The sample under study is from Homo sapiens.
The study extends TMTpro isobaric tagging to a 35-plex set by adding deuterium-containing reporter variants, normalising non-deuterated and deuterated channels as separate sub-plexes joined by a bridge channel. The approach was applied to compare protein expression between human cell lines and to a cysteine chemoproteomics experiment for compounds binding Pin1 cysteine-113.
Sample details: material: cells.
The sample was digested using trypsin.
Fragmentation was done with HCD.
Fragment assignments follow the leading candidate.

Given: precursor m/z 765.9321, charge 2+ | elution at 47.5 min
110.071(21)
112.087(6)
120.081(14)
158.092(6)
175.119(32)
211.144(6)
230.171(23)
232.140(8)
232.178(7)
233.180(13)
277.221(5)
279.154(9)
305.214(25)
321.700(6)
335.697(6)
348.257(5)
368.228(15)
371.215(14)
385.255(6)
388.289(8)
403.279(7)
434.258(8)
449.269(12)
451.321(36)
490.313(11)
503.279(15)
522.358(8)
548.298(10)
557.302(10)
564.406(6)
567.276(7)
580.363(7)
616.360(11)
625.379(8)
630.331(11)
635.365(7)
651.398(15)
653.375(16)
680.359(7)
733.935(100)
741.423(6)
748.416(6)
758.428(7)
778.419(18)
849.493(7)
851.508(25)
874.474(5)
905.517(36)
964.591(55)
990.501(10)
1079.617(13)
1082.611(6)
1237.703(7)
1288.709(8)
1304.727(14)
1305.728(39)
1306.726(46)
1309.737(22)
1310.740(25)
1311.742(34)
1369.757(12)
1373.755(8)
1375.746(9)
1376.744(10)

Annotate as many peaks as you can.
175.119 = y1 +R, 385.255 = y3 +PL, 851.508 = y8, 964.591 = y9 +L, 1079.617 = y10 +D, 567.276 = b2 +(tmtpro)-M(ox)D, 680.359 = b3 +L, 158.092 = y1-17, 368.228 = y3-17, 503.279 = b2-64, 616.360 = b3-64, 1082.611 = b8-64, 733.935 = precursor-64^2+, 112.087 = imm R-17, 305.214 = cleaved tag

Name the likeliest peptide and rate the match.
  (tmtpro)-M(ox)DLPLAGQPLR - confident

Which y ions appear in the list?
y1, y3, y8, y9 and y10.

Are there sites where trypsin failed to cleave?
No missed sites.